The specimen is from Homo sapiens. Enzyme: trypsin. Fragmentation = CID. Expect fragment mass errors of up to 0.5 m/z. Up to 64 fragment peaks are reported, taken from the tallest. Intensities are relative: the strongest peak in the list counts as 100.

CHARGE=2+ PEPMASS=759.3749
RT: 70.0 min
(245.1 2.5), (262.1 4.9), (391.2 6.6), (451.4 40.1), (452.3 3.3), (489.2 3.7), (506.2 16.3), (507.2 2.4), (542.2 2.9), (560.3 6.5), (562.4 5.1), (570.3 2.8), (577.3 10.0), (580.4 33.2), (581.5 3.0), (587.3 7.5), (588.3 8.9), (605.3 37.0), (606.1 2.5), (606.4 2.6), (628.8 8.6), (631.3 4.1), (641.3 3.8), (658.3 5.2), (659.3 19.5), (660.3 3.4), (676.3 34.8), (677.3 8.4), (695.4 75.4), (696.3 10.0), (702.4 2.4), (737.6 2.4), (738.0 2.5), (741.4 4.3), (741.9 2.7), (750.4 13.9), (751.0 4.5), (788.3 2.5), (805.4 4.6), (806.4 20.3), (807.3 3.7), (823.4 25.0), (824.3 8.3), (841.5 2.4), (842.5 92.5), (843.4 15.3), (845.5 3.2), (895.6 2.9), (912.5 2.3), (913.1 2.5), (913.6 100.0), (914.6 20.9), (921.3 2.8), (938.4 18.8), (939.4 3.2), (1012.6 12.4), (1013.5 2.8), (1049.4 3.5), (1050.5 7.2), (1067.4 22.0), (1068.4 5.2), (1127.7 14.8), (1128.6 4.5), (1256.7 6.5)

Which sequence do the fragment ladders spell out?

The precursor, m/z 759.3749 with charge state 2+, has neutral mass 1516.735 Da.

y series | from C-terminus | start H2O + H+ (19.018):
y1 451.4: +432.4 = K(+304.21)
y2 580.4: +129.0 = E
y3 695.4: +115.0 = D
y4 842.5: +147.1 = F
y5 913.6: +71.1 = A
y6 1012.6: +99.0 = V
y7 1127.7: +115.1 = D
y8 1256.7: +129.0 = E
Remaining mass between the last y ion and MH+: 261.0 = possibly C(+57.02) + T, or F + N, or M(+15.99) + N

b series, read from the N-terminus, beginning at a proton (1.007):
b2 262.1: +261.1 = possibly C(+57.02) + T, or F + N, or M(+15.99) + N
b3 391.2: +129.1 = E
b4 506.2: +115.0 = D
b5 605.3: +99.1 = V
b6 676.3: +71.0 = A
b7 823.4: +147.1 = F
b8 938.4: +115.0 = D
b9 1067.4: +129.0 = E
Step from the last b ion to MH+ less water: 432.3 = K(+304.21)

Result: (261.1 Da)EDVAFDEK(+304.21), incomplete where a mass is shown.

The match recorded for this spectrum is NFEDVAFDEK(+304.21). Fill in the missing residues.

The gap of 261.1 is NF, calculated 261.111.
The whole peptide comes to 1516.737 Da, against 1516.735 measured.

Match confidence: confident, 99%
Peak identities: 451.4 (y1+), 580.4 (y2+), 695.4 (y3+), 842.5 (y4+), 913.6 (y5+), 1012.6 (y6+), 1127.7 (y7+), 1256.7 (y8+), 628.8 (y8++), 702.4 (y9++), 262.1 (b2+), 391.2 (b3+), 506.2 (b4+), 605.3 (b5+), 676.3 (b6+), 823.4 (b7+), 938.4 (b8+), 1067.4 (b9+), 562.4 (y2-H2O+), 895.6 (y5-H2O+), 245.1 (b2-NH3+), 489.2 (b4-NH3+), 587.3 (b5-H2O+), 588.3 (b5-NH3+), 658.3 (b6-H2O+), 659.3 (b6-NH3+), 805.4 (b7-H2O+), 806.4 (b7-NH3+), 921.3 (b8-NH3+), 1049.4 (b9-H2O+), 1050.5 (b9-NH3+), 577.3 (a5+), 750.4 (p-H2O++), 452.3 (y1+ isotope), 507.2 (b4+ isotope), 581.5 (y2+ isotope), 660.3 (b6-NH3+ isotope), 677.3 (b6+ isotope), 696.3 (y3+ isotope), 807.3 (b7-NH3+ isotope), 824.3 (b7+ isotope), 843.4 (y4+ isotope), 914.6 (y5+ isotope), 939.4 (b8+ isotope), 1013.5 (y6+ isotope), 1068.4 (b9+ isotope), 1128.6 (y7+ isotope)